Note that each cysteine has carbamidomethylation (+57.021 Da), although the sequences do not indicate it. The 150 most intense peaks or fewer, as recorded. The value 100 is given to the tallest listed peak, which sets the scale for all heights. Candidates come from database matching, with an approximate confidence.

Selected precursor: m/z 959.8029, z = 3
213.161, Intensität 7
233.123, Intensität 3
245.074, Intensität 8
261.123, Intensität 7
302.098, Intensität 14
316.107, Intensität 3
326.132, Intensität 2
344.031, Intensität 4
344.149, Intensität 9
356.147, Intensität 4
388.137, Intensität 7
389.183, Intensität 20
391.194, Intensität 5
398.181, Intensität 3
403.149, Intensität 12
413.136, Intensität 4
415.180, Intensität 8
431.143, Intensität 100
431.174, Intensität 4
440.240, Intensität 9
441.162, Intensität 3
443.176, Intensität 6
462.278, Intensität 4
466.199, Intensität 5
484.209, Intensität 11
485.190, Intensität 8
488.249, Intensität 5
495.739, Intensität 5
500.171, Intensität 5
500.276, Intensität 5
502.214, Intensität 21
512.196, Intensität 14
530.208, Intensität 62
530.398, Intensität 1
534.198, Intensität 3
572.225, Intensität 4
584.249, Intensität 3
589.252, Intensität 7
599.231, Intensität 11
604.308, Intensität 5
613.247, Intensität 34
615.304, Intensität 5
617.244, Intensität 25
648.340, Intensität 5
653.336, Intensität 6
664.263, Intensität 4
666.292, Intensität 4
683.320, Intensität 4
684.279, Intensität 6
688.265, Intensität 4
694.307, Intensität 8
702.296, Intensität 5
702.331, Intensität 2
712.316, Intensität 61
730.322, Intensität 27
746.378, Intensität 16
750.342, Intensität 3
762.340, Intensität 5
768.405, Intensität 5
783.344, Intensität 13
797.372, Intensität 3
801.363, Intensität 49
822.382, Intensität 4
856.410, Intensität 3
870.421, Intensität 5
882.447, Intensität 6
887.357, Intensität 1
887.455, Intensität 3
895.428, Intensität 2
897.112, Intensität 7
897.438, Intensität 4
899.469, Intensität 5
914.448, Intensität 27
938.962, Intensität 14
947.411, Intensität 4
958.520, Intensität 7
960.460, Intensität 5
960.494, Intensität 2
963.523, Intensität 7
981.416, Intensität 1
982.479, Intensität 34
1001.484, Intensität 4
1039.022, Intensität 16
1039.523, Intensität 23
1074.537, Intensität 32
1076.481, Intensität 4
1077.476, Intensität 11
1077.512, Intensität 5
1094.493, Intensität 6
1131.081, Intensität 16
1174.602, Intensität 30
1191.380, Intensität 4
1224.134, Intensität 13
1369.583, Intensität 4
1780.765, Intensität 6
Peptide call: DADEVSLALSNSIATEALHGDISQHQR
Estimated confidence: 0.90
PTMs: none
Theoretical neutral mass: 2876.3900 Da
Stretches of unproven order: D1-D3, N11-A14, T15-L18, H19-D21, I22-Q24, H25-R27
Annotated peaks: 302.10: b3, 413.14: b4-H2O, 415.18: int(ADEV), 431.14: b4, 431.17: int(DEVS), 440.24: y3, 502.21: a5, 512.20: b5-H2O, 530.21: b5, 599.23: b6-H2O, 617.24: b6, 702.33: a7, 712.32: b7-H2O, 730.32: b7, 746.38: y13(2+), 768.41: y6, 783.34: b8-H2O, 801.36: b8, 914.45: b9, 938.96: y17(2+), 982.48: y18(2+), 1001.48: b10, 1039.02: y19(2+), 1039.52: y19(2+) isotope, 1074.54: y20(2+), 1077.51: y9, 1131.08: y21(2+), 1174.60: y22(2+), 1224.13: y23(2+)

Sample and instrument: The sample was obtained from Arabidopsis thaliana. The sample was digested using trypsin. The instrument was maXis.